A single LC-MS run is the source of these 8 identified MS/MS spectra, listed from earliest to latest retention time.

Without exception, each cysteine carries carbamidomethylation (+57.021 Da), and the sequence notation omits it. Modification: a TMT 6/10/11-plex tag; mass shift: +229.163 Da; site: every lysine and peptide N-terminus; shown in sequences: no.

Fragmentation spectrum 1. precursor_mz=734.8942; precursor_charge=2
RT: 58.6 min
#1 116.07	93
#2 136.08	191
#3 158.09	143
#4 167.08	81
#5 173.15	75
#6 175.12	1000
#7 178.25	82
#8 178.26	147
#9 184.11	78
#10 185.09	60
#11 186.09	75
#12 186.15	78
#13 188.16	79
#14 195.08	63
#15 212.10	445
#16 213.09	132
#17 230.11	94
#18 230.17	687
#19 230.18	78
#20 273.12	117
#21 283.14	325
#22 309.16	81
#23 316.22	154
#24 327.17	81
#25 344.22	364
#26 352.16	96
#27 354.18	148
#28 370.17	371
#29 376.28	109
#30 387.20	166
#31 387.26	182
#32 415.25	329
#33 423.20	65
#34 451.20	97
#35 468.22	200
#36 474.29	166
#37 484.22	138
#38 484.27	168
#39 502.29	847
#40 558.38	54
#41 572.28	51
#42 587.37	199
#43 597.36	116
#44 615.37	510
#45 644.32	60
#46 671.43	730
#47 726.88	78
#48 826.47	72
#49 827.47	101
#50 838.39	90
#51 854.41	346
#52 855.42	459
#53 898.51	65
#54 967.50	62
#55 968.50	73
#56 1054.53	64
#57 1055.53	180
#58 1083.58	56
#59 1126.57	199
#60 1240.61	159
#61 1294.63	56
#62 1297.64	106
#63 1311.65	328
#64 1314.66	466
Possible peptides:
1) NASIPNAANPDR: 99%
Monoisotopic mass: 1467.7633 Da; Backbone bonds with an ion: 8 of 11; From protein: Uncharacterized protein (Dhaf_0649, B8FVS8); Neutral mass: 1467.774 Da
Annotation:
#1 116.07	93 [?]
#2 136.08	191 [?]
#3 158.09	143 [y1-NH3+]
#4 167.08	81 [?]
#5 173.15	75 [?]
#6 175.12	1000 [y1+]
#7 178.25	82 [?]
#8 178.26	147 [?]
#9 184.11	78 [PN-CO internal]
#10 185.09	60 [PD-CO internal]
#11 186.09	75 [NA internal]
#12 186.15	78 [?]
#13 188.16	79 [?]
#14 195.08	63 [?]
#15 212.10	445 [PN internal]
#16 213.09	132 [PD internal]
#17 230.11	94 [?]
#18 230.17	687 [whole tag]
#19 230.18	78 [?]
#20 273.12	117 [y2-NH3+]
#21 283.14	325 [PNA internal]
#22 309.16	81 [?]
#23 316.22	154 [a1+]
#24 327.17	81 [?]
#25 344.22	364 [b1+]
#26 352.16	96 [?]
#27 354.18	148 [PNAA internal]
#28 370.17	371 [y3-NH3+]
#29 376.28	109 [?]
#30 387.20	166 [y3+]
#31 387.26	182 [a2+]
#32 415.25	329 [b2+]
#33 423.20	65 [?]
#34 451.20	97 [?]
#35 468.22	200 [PNAAN internal]
#36 474.29	166 [a3+]
#37 484.22	138 [y4-NH3+]
#38 484.27	168 [b3-H2O+]
#39 502.29	847 [b3+]
#40 558.38	54 [?]
#41 572.28	51 [y5+]
#42 587.37	199 [a4+]
#43 597.36	116 [b4-H2O+]
#44 615.37	510 [b4+]
#45 644.32	60 [?]
#46 671.43	730 [?]
#47 726.88	78 [?]
#48 826.47	72 [b6+]
#49 827.47	101 [?]
#50 838.39	90 [?]
#51 854.41	346 [y8+]
#52 855.42	459 [?]
#53 898.51	65 [?]
#54 967.50	62 [y9+]
#55 968.50	73 [y9+ isotope]
#56 1054.53	64 [y10+]
#57 1055.53	180 [?]
#58 1083.58	56 [?]
#59 1126.57	199 [?]
#60 1240.61	159 [?]
#61 1294.63	56 [?]
#62 1297.64	106 [?]
#63 1311.65	328 [?]
#64 1314.66	466 [?]

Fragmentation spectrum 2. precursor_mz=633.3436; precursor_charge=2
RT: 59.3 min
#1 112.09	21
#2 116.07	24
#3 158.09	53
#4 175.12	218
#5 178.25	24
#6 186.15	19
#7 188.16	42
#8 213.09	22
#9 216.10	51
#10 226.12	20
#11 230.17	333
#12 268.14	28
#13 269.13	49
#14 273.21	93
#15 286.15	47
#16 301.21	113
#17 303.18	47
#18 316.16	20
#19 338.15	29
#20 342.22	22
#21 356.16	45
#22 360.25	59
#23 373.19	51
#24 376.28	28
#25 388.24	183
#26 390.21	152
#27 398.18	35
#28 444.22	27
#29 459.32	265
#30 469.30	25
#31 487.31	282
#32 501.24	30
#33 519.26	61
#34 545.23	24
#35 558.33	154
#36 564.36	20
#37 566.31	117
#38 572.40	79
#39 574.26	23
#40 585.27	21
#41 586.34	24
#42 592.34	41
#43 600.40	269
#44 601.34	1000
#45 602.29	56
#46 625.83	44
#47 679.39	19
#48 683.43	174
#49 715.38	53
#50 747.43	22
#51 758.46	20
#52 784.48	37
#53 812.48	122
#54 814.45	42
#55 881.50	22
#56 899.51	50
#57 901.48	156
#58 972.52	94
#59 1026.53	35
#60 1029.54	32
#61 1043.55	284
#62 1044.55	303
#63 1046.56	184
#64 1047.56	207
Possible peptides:
1) ASVLM(ox)ESQR: 99%
Monoisotopic mass: 1264.6648 Da; Backbone bonds with an ion: 8 of 8; From protein: Metal dependent phosphohydrolase (Dhaf_4279, B8FUL4); Neutral mass: 1264.673 Da
Annotation:
#1 112.09	21 [imm. R-NH3]
#2 116.07	24 [?]
#3 158.09	53 [y1-NH3+]
#4 175.12	218 [y1+]
#5 178.25	24 [?]
#6 186.15	19 [?]
#7 188.16	42 [?]
#8 213.09	22 [?]
#9 216.10	51 [?]
#10 226.12	20 [?]
#11 230.17	333 [whole tag]
#12 268.14	28 [?]
#13 269.13	49 [?]
#14 273.21	93 [a1+]
#15 286.15	47 [y2-NH3+]
#16 301.21	113 [b1+]
#17 303.18	47 [y2+]
#18 316.16	20 [?]
#19 338.15	29 [?]
#20 342.22	22 [?]
#21 356.16	45 [?]
#22 360.25	59 [a2+]
#23 373.19	51 [y3-NH3+]
#24 376.28	28 [?]
#25 388.24	183 [b2+]
#26 390.21	152 [y3+]
#27 398.18	35 [?]
#28 444.22	27 [?]
#29 459.32	265 [a3+]
#30 469.30	25 [b3-H2O+]
#31 487.31	282 [b3+]
#32 501.24	30 [y4-H2O+]
#33 519.26	61 [y4+]
#34 545.23	24 [?]
#35 558.33	154 [?]
#36 564.36	20 [?]
#37 566.31	117 [?]
#38 572.40	79 [a4+]
#39 574.26	23 [?]
#40 585.27	21 [?]
#41 586.34	24 [?]
#42 592.34	41 [?]
#43 600.40	269 [b4+]
#44 601.34	1000 [precursor-CH4SO++]
#45 602.29	56 [y5-CH4SO+]
#46 625.83	44 [?]
#47 679.39	19 [?]
#48 683.43	174 [b5-CH4SO+]
#49 715.38	53 [y6-CH4SO+]
#50 747.43	22 [b5+]
#51 758.46	20 [?]
#52 784.48	37 [?]
#53 812.48	122 [b6-CH4SO+]
#54 814.45	42 [y7-CH4SO+]
#55 881.50	22 [?]
#56 899.51	50 [b7-CH4SO+]
#57 901.48	156 [y8-CH4SO+]
#58 972.52	94 [?]
#59 1026.53	35 [?]
#60 1029.54	32 [?]
#61 1043.55	284 [?]
#62 1044.55	303 [?]
#63 1046.56	184 [?]
#64 1047.56	207 [?]

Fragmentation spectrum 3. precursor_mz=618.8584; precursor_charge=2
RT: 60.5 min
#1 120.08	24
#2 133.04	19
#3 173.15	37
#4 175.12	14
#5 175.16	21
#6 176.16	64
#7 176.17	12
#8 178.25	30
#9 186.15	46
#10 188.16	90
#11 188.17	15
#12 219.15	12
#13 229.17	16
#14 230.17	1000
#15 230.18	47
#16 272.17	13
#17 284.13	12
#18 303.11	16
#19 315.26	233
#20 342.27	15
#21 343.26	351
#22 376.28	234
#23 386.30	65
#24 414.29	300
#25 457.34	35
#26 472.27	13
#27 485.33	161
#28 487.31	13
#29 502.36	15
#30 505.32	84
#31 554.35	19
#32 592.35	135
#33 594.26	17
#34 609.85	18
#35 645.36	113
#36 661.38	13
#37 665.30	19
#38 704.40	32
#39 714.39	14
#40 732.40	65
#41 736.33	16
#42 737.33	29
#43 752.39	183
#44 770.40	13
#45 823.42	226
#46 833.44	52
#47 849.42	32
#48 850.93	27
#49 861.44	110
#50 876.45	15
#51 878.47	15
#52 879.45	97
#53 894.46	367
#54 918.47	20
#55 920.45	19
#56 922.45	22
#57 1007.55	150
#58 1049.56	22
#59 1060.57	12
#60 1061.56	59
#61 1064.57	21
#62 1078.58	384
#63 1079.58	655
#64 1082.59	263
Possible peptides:
1) LAACSEK: 99%
Monoisotopic mass: 1235.6950 Da; Backbone bonds with an ion: 6 of 6; From protein: DNA topoisomerase (ATP-hydrolyzing) (Dhaf_2676, B8FW90); Neutral mass: 1235.702 Da
Annotation:
#1 120.08	24 [?]
#2 133.04	19 [imm. C(cam)]
#3 173.15	37 [?]
#4 175.12	14 [?]
#5 175.16	21 [?]
#6 176.16	64 [?]
#7 176.17	12 [?]
#8 178.25	30 [?]
#9 186.15	46 [?]
#10 188.16	90 [?]
#11 188.17	15 [?]
#12 219.15	12 [?]
#13 229.17	16 [?]
#14 230.17	1000 [whole tag]
#15 230.18	47 [?]
#16 272.17	13 [?]
#17 284.13	12 [?]
#18 303.11	16 [AAC internal]
#19 315.26	233 [a1+]
#20 342.27	15 [?]
#21 343.26	351 [b1+]
#22 376.28	234 [y1+]
#23 386.30	65 [a2+]
#24 414.29	300 [b2+]
#25 457.34	35 [a3+]
#26 472.27	13 [?]
#27 485.33	161 [b3+]
#28 487.31	13 [y2-H2O+]
#29 502.36	15 [?]
#30 505.32	84 [y2+]
#31 554.35	19 [?]
#32 592.35	135 [y3+]
#33 594.26	17 [?]
#34 609.85	18 [precursor-H2O++]
#35 645.36	113 [b4+]
#36 661.38	13 [?]
#37 665.30	19 [?]
#38 704.40	32 [a5+]
#39 714.39	14 [b5-H2O+]
#40 732.40	65 [b5+]
#41 736.33	16 [?]
#42 737.33	29 [?]
#43 752.39	183 [y4+]
#44 770.40	13 [?]
#45 823.42	226 [y5+]
#46 833.44	52 [a6+]
#47 849.42	32 [?]
#48 850.93	27 [?]
#49 861.44	110 [b6+]
#50 876.45	15 [y6-H2O+]
#51 878.47	15 [?]
#52 879.45	97 [?]
#53 894.46	367 [y6+]
#54 918.47	20 [?]
#55 920.45	19 [?]
#56 922.45	22 [?]
#57 1007.55	150 [?]
#58 1049.56	22 [?]
#59 1060.57	12 [?]
#60 1061.56	59 [?]
#61 1064.57	21 [?]
#62 1078.58	384 [?]
#63 1079.58	655 [?]
#64 1082.59	263 [?]

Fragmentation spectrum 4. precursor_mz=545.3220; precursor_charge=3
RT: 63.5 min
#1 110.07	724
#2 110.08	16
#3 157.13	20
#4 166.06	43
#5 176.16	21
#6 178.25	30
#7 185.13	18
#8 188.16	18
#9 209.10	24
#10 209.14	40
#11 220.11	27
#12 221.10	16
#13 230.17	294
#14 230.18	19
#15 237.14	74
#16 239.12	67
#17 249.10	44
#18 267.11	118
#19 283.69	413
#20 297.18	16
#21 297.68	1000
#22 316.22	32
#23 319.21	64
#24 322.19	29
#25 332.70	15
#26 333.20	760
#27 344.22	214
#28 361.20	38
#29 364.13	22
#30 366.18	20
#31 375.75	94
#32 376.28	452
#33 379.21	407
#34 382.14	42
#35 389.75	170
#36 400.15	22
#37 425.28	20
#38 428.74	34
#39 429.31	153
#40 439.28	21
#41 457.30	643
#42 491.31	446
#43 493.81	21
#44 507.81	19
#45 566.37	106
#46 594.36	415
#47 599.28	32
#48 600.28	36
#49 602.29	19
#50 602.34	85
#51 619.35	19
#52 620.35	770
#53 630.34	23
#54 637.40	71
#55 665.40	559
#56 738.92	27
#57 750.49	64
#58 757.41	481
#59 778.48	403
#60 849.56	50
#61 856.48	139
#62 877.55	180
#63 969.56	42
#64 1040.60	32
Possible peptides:
1) NLHALVHEDK: 99%
Monoisotopic mass: 1632.9353 Da; Backbone bonds with an ion: 9 of 9; From protein: Isoleucine--tRNA ligase (ileS, B8FT35); Neutral mass: 1632.944 Da
Annotation:
#1 110.07	724 [imm. H]
#2 110.08	16 [?]
#3 157.13	20 [AL-CO internal]
#4 166.06	43 [?]
#5 176.16	21 [?]
#6 178.25	30 [?]
#7 185.13	18 [AL internal]
#8 188.16	18 [?]
#9 209.10	24 [HA internal]
#10 209.14	40 [VH-CO internal]
#11 220.11	27 [?]
#12 221.10	16 [?]
#13 230.17	294 [whole tag]
#14 230.18	19 [?]
#15 237.14	74 [VH internal]
#16 239.12	67 [HE-CO internal]
#17 249.10	44 [HE-H2O internal]
#18 267.11	118 [HE internal]
#19 283.69	413 [?]
#20 297.18	16 [?]
#21 297.68	1000 [b3++]
#22 316.22	32 [a1+]
#23 319.21	64 [?]
#24 322.19	29 [LHA internal]
#25 332.70	15 [?]
#26 333.20	760 [b4++]
#27 344.22	214 [b1+]
#28 361.20	38 [?]
#29 364.13	22 [HED-H2O internal]
#30 366.18	20 [VHE internal]
#31 375.75	94 [?]
#32 376.28	452 [y1+]
#33 379.21	407 [y4++]
#34 382.14	42 [HED internal]
#35 389.75	170 [b5++]
#36 400.15	22 [?]
#37 425.28	20 [?]
#38 428.74	34 [y5++]
#39 429.31	153 [a2+]
#40 439.28	21 [b6++]
#41 457.30	643 [b2+]
#42 491.31	446 [y2+]
#43 493.81	21 [?]
#44 507.81	19 [b7++]
#45 566.37	106 [a3+]
#46 594.36	415 [b3+]
#47 599.28	32 [?]
#48 600.28	36 [?]
#49 602.29	19 [?]
#50 602.34	85 [y3-H2O+]
#51 619.35	19 [?]
#52 620.35	770 [y3+]
#53 630.34	23 [?]
#54 637.40	71 [a4+]
#55 665.40	559 [b4+]
#56 738.92	27 [?]
#57 750.49	64 [a5+]
#58 757.41	481 [y4+]
#59 778.48	403 [b5+]
#60 849.56	50 [a6+]
#61 856.48	139 [y5+]
#62 877.55	180 [b6+]
#63 969.56	42 [y6+]
#64 1040.60	32 [y7+]

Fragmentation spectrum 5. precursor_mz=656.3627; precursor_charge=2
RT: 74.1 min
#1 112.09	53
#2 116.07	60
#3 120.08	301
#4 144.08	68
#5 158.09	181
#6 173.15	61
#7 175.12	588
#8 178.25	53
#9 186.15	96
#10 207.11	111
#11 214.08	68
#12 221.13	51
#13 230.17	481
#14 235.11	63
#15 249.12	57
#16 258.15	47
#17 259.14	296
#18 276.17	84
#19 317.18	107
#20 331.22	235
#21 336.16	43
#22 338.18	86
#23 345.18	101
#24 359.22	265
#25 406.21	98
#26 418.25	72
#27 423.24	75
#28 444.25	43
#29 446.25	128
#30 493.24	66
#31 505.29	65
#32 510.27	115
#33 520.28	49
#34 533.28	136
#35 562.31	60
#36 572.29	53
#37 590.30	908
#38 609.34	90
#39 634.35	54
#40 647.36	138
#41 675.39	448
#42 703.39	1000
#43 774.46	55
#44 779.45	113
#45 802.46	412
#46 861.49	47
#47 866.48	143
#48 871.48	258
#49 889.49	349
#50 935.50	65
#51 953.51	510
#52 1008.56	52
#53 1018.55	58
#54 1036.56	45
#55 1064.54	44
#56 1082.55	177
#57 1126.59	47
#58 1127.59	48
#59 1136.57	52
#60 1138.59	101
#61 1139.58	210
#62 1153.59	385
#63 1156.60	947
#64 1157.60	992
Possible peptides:
1) ESSGIVSFTR: 99%
Monoisotopic mass: 1310.7033 Da; Backbone bonds with an ion: 9 of 9; From protein: CO dehydrogenase/acetyl-CoA synthase delta subunit, TIM barrel (Dhaf_2796, B8FXA1); Neutral mass: 1310.711 Da
Annotation:
#1 112.09	53 [imm. R-NH3]
#2 116.07	60 [?]
#3 120.08	301 [imm. F]
#4 144.08	68 [?]
#5 158.09	181 [y1-NH3+]
#6 173.15	61 [?]
#7 175.12	588 [y1+]
#8 178.25	53 [?]
#9 186.15	96 [?]
#10 207.11	111 [SF-CO internal]
#11 214.08	68 [?]
#12 221.13	51 [FT-CO internal]
#13 230.17	481 [whole tag]
#14 235.11	63 [SF internal]
#15 249.12	57 [FT internal]
#16 258.15	47 [SGI internal]
#17 259.14	296 [y2-NH3+]
#18 276.17	84 [y2+]
#19 317.18	107 [?]
#20 331.22	235 [a1+]
#21 336.16	43 [SFT internal]
#22 338.18	86 [?]
#23 345.18	101 [SSGI internal]
#24 359.22	265 [b1+]
#25 406.21	98 [y3-NH3+]
#26 418.25	72 [a2+]
#27 423.24	75 [y3+]
#28 444.25	43 [?]
#29 446.25	128 [b2+]
#30 493.24	66 [y4-NH3+]
#31 505.29	65 [a3+]
#32 510.27	115 [y4+]
#33 520.28	49 [?]
#34 533.28	136 [b3+]
#35 562.31	60 [a4+]
#36 572.29	53 [b4-H2O+]
#37 590.30	908 [b4+]
#38 609.34	90 [y5+]
#39 634.35	54 [?]
#40 647.36	138 [precursor-H2O++]
#41 675.39	448 [a5+]
#42 703.39	1000 [b5+]
#43 774.46	55 [a6+]
#44 779.45	113 [y7+]
#45 802.46	412 [b6+]
#46 861.49	47 [a7+]
#47 866.48	143 [y8+]
#48 871.48	258 [b7-H2O+]
#49 889.49	349 [b7+]
#50 935.50	65 [y9-H2O+]
#51 953.51	510 [y9+]
#52 1008.56	52 [a8+]
#53 1018.55	58 [b8-H2O+]
#54 1036.56	45 [b8+]
#55 1064.54	44 [?]
#56 1082.55	177 [?]
#57 1126.59	47 [?]
#58 1127.59	48 [?]
#59 1136.57	52 [?]
#60 1138.59	101 [?]
#61 1139.58	210 [?]
#62 1153.59	385 [?]
#63 1156.60	947 [?]
#64 1157.60	992 [?]

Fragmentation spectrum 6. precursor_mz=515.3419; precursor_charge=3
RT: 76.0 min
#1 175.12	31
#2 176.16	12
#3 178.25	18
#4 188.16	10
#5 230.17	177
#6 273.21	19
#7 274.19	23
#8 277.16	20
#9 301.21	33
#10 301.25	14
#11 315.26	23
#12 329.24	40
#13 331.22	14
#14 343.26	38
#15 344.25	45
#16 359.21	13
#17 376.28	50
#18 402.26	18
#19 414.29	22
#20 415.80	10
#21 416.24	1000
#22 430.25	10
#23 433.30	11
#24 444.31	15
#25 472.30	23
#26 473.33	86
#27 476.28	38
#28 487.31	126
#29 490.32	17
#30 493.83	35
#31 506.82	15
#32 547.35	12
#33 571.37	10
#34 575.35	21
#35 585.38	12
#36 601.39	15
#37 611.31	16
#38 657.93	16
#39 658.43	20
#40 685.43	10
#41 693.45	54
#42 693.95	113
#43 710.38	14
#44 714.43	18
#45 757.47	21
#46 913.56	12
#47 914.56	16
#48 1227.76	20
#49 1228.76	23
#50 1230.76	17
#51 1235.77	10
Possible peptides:
1) LEIEKPK: 90%
Monoisotopic mass: 1542.9954 Da; Backbone bonds with an ion: 6 of 6; From protein: DNA-directed RNA polymerase subunit alpha (rpoA, B8G1Z4); Neutral mass: 1543.004 Da
Annotation:
#1 175.12	31 [?]
#2 176.16	12 [?]
#3 178.25	18 [?]
#4 188.16	10 [?]
#5 230.17	177 [whole tag]
#6 273.21	19 [?]
#7 274.19	23 [?]
#8 277.16	20 [?]
#9 301.21	33 [?]
#10 301.25	14 [?]
#11 315.26	23 [a1+]
#12 329.24	40 [?]
#13 331.22	14 [?]
#14 343.26	38 [b1+]
#15 344.25	45 [?]
#16 359.21	13 [?]
#17 376.28	50 [y1+]
#18 402.26	18 [?]
#19 414.29	22 [?]
#20 415.80	10 [y3++]
#21 416.24	1000 [?]
#22 430.25	10 [?]
#23 433.30	11 [?]
#24 444.31	15 [a2+]
#25 472.30	23 [b2+]
#26 473.33	86 [y2+]
#27 476.28	38 [?]
#28 487.31	126 [?]
#29 490.32	17 [?]
#30 493.83	35 [?]
#31 506.82	15 [?]
#32 547.35	12 [?]
#33 571.37	10 [?]
#34 575.35	21 [?]
#35 585.38	12 [b3+]
#36 601.39	15 [y6++]
#37 611.31	16 [?]
#38 657.93	16 [?]
#39 658.43	20 [?]
#40 685.43	10 [?]
#41 693.45	54 [?]
#42 693.95	113 [?]
#43 710.38	14 [?]
#44 714.43	18 [b4+]
#45 757.47	21 [?]
#46 913.56	12 [?]
#47 914.56	16 [?]
#48 1227.76	20 [?]
#49 1228.76	23 [?]
#50 1230.76	17 [?]
#51 1235.77	10 [?]

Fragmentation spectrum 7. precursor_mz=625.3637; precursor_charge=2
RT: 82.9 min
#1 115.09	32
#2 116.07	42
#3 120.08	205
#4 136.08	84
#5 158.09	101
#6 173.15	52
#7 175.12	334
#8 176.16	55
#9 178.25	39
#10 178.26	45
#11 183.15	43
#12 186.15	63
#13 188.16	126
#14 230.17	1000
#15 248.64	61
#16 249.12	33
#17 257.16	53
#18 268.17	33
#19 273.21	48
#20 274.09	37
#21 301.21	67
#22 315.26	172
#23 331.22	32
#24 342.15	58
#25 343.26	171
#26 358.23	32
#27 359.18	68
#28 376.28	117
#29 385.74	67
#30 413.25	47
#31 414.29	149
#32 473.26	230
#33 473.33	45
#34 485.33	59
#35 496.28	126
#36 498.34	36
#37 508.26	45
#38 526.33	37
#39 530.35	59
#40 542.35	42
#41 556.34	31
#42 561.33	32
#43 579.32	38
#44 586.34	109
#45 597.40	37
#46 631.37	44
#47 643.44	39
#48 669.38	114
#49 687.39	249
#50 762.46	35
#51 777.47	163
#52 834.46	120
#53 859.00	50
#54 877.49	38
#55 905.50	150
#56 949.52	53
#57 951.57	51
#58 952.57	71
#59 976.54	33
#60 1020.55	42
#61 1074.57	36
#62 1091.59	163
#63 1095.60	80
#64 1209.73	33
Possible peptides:
1) AGDLTFAAVR: 99%
Monoisotopic mass: 1248.7029 Da; Backbone bonds with an ion: 9 of 9; From protein: threonine ammonia-lyase (Dhaf_1079, B8FZR5); Neutral mass: 1248.713 Da
Annotation:
#1 115.09	32 [?]
#2 116.07	42 [?]
#3 120.08	205 [imm. F]
#4 136.08	84 [?]
#5 158.09	101 [y1-NH3+]
#6 173.15	52 [?]
#7 175.12	334 [y1+]
#8 176.16	55 [?]
#9 178.25	39 [?]
#10 178.26	45 [?]
#11 183.15	43 [?]
#12 186.15	63 [?]
#13 188.16	126 [?]
#14 230.17	1000 [whole tag]
#15 248.64	61 [?]
#16 249.12	33 [?]
#17 257.16	53 [y2-NH3+]
#18 268.17	33 [?]
#19 273.21	48 [a1+]
#20 274.09	37 [?]
#21 301.21	67 [b1+]
#22 315.26	172 [?]
#23 331.22	32 [?]
#24 342.15	58 [?]
#25 343.26	171 [?]
#26 358.23	32 [b2+]
#27 359.18	68 [?]
#28 376.28	117 [?]
#29 385.74	67 [?]
#30 413.25	47 [?]
#31 414.29	149 [?]
#32 473.26	230 [b3+]
#33 473.33	45 [?]
#34 485.33	59 [?]
#35 496.28	126 [?]
#36 498.34	36 [?]
#37 508.26	45 [?]
#38 526.33	37 [?]
#39 530.35	59 [?]
#40 542.35	42 [?]
#41 556.34	31 [?]
#42 561.33	32 [?]
#43 579.32	38 [?]
#44 586.34	109 [b4+]
#45 597.40	37 [?]
#46 631.37	44 [?]
#47 643.44	39 [?]
#48 669.38	114 [b5-H2O+]
#49 687.39	249 [b5+]
#50 762.46	35 [?]
#51 777.47	163 [y7+]
#52 834.46	120 [b6+]
#53 859.00	50 [?]
#54 877.49	38 [?]
#55 905.50	150 [b7+]
#56 949.52	53 [y9+]
#57 951.57	51 [?]
#58 952.57	71 [?]
#59 976.54	33 [b8+]
#60 1020.55	42 [?]
#61 1074.57	36 [?]
#62 1091.59	163 [?]
#63 1095.60	80 [?]
#64 1209.73	33 [?]

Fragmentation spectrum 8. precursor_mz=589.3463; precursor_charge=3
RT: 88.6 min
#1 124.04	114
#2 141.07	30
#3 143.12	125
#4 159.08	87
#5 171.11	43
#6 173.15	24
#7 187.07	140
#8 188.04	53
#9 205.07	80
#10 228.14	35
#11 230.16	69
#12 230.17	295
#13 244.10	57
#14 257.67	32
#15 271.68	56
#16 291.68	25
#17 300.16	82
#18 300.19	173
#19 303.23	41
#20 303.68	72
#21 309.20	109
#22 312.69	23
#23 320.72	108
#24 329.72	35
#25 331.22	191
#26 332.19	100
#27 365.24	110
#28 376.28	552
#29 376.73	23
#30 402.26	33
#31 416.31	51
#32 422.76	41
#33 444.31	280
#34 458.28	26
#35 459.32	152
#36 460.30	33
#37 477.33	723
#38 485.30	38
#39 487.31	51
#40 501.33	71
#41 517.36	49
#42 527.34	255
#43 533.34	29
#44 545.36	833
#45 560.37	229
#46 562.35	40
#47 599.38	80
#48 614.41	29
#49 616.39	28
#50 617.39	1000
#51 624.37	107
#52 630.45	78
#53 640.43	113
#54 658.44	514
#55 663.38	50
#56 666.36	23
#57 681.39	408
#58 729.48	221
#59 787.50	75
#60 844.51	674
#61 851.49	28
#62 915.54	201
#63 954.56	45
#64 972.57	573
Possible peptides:
1) TLTIADAGIGM(ox)TK: 99%
Monoisotopic mass: 1765.0061 Da; Backbone bonds with an ion: 12 of 12; From protein: Chaperone protein HtpG (htpG, Q24VT7); Neutral mass: 1765.017 Da
Annotation:
#1 124.04	114 [?]
#2 141.07	30 [?]
#3 143.12	125 [GI-CO internal]
#4 159.08	87 [AD-CO internal]
#5 171.11	43 [GI internal]
#6 173.15	24 [?]
#7 187.07	140 [AD internal]
#8 188.04	53 [?]
#9 205.07	80 [GM(ox) internal]
#10 228.14	35 [GIG internal]
#11 230.16	69 [y2-H2O++]
#12 230.17	295 [whole tag]
#13 244.10	57 [DAG internal]
#14 257.67	32 [?]
#15 271.68	56 [?]
#16 291.68	25 [?]
#17 300.16	82 [IAD internal]
#18 300.19	173 [?]
#19 303.23	41 [a1+]
#20 303.68	72 [y3-H2O++]
#21 309.20	109 [?]
#22 312.69	23 [y3++]
#23 320.72	108 [?]
#24 329.72	35 [?]
#25 331.22	191 [b1+]
#26 332.19	100 [y4-H2O++]
#27 365.24	110 [?]
#28 376.28	552 [y1+]
#29 376.73	23 [?]
#30 402.26	33 [?]
#31 416.31	51 [a2+]
#32 422.76	41 [?]
#33 444.31	280 [b2+]
#34 458.28	26 [?]
#35 459.32	152 [y2-H2O+]
#36 460.30	33 [y2-NH3+]
#37 477.33	723 [y2+]
#38 485.30	38 [?]
#39 487.31	51 [?]
#40 501.33	71 [?]
#41 517.36	49 [a3+]
#42 527.34	255 [b3-H2O+]
#43 533.34	29 [?]
#44 545.36	833 [b3+]
#45 560.37	229 [y3-CH4SO+]
#46 562.35	40 [?]
#47 599.38	80 [?]
#48 614.41	29 [?]
#49 616.39	28 [?]
#50 617.39	1000 [y4-CH4SO+]
#51 624.37	107 [y3+]
#52 630.45	78 [a4+]
#53 640.43	113 [b4-H2O+]
#54 658.44	514 [b4+]
#55 663.38	50 [y4-H2O+]
#56 666.36	23 [?]
#57 681.39	408 [y4+]
#58 729.48	221 [b5+]
#59 787.50	75 [y6-CH4SO+]
#60 844.51	674 [b6+]
#61 851.49	28 [y6+]
#62 915.54	201 [b7+]
#63 954.56	45 [b8-H2O+]
#64 972.57	573 [b8+]

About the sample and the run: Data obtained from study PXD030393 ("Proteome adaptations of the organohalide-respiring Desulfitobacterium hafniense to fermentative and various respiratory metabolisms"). organism=Desulfitobacterium hafniense DCB-2. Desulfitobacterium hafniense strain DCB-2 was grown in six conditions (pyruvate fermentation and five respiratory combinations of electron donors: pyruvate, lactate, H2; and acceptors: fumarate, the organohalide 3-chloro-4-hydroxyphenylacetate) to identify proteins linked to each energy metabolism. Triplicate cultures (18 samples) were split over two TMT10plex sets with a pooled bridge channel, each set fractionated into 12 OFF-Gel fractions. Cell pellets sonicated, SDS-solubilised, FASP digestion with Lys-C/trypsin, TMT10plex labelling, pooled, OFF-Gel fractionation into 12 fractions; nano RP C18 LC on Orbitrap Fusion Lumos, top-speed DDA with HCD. Experimental condition: strain: DCB-2; material: cells; extract: OFF-Gel peptide fraction; fraction: 07. Peptides were produced with trypsin as the protease. MS2 spectra: HCD, acquired on Orbitrap Fusion Lumos.